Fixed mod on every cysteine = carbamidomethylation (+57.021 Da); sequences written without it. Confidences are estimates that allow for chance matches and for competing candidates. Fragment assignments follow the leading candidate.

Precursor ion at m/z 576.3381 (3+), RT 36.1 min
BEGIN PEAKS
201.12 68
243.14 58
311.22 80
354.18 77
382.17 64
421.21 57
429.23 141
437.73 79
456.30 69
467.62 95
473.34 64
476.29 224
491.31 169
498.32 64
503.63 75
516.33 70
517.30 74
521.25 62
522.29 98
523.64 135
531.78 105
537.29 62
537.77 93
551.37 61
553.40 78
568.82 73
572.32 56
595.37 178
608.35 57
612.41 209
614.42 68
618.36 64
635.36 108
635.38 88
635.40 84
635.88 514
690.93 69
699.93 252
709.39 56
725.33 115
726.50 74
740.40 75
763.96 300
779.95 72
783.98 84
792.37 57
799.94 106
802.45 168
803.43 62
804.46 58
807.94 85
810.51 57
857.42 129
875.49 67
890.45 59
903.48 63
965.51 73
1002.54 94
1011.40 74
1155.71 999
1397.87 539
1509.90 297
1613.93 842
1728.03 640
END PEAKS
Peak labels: y5 = 612.41, y10 = 1155.71, y11^2 +N = 635.38, y12 +K = 1397.87, y13^2 +E = 763.96, y14 +S = 1613.93, b2 +LS = 201.12, b5 +EKN = 572.32, b7 +PA = 740.40, b8 +Y = 903.48, b9 +V = 1002.54, y4-17 = 498.32, y5-17 = 595.37, y12-17^2 = 690.93, y13-17 = 1509.90
Suggested sequence: LSEKNPAYVLPALRR
Posterior probability: 99%
Elemental formula: C78H131N23O21
Monoisotopic mass: 1725.9890 Da
Precursor mass error: +2.0 ppm
Bond coverage: 9 of 14
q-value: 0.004
Neutral mass: 1725.992 Da
Residues whose order the peaks leave open: P6-A7, P11-R15

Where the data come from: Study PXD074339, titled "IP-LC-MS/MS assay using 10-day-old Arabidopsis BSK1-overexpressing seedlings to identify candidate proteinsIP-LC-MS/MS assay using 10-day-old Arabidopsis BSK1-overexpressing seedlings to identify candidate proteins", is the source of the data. Organism of origin: Arabidopsis thaliana. Experimental condition: material: seedlings; time: 10 days; extract: anti-GFP immunoprecipitation. The proteins had been digested by trypsin. Run on timsTOF Pro, fragmented with CID.